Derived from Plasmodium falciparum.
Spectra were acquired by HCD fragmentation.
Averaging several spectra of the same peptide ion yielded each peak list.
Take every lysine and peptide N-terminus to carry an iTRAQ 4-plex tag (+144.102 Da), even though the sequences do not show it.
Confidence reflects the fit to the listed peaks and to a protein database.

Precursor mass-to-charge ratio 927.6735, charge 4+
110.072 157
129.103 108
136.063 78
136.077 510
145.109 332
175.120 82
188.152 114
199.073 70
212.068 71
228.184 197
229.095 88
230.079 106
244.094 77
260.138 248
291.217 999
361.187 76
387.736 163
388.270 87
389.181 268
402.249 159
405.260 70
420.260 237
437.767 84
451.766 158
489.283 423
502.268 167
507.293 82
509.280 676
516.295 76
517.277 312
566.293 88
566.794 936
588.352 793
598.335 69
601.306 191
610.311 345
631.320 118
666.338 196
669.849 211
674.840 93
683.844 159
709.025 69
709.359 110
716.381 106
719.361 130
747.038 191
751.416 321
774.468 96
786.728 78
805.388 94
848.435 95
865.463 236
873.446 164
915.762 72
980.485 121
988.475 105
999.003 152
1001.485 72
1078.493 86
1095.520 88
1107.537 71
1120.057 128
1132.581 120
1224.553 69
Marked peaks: imm Y = 136.077 | intact tag = 145.109 | internal DN = 230.079 | internal QD = 244.094 | b1 = 260.138 | y1 = 291.217 | a2 = 361.187 | b4^2+ = 387.736 | b2 = 389.181 | y2-H2O = 402.249 | y2 = 420.260 | b5^2+ = 451.766 | y3-H3PO4 = 489.283 | b3 = 502.268 | b6^2+ = 509.280 | internal KQD = 516.295 | b7^2+ = 566.794 | y4-H3PO4 = 588.352 | b8-H2O^2+ = 601.306 | b8^2+ = 610.311 | internal KQDD = 631.320 | b14^3+ = 666.338 | b9-H2O^2+ = 674.840 | b9^2+ = 683.844 | b15^3+ = 709.025 | b15^3+ isotope = 709.359 | b10^2+ = 719.361 | b16^3+ = 747.038 | y5-H3PO4 = 751.416 | b4 = 774.468 | b12^2+ = 805.388 | y6-H3PO4 = 865.463 | b20^3+ = 915.762 | y7-H3PO4 = 980.485 | b14^2+ = 999.003 | y8-H3PO4 = 1095.520 | b16^2+ = 1120.057 | b7 = 1132.581 | y9-H3PO4 = 1224.553
Hits:
1. DEIKQDDSFAGDKDQNFEDDNYVS(+79.97)EK (0.99)
Modifications: phosphorylation on S24
Theoretical neutral mass: 3706.6647 Da
Explained intensity: 78%
Cleavages seen: 17 of 25